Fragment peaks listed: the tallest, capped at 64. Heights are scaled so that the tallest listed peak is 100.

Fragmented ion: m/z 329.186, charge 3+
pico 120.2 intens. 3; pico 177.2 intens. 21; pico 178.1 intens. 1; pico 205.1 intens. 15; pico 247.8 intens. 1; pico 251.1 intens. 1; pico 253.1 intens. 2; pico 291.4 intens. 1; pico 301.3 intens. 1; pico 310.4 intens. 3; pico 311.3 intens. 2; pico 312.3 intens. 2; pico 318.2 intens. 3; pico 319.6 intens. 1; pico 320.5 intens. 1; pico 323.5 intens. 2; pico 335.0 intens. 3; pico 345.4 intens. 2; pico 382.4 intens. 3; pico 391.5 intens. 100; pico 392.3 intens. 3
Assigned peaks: 335.0: y6++, 391.5: y7++, 205.1: b2, 318.2: b3, 177.2: a2, 120.2: imm F
Match: GFISSHLPK
How sure: confident
Lower-ranked matches: none in contention
Calculated monoisotopic mass: 984.5393 Da
Matched intensity: 84%
Observed mass: 984.536 Da

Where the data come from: Material from Magallana gigas was analysed. Experimental condition: material: gill mitochondria; extract: phosphoprotein-enriched mitochondrial proteins. Digestion: trypsin. The fragment scans are low resolution (about ±0.5 m/z).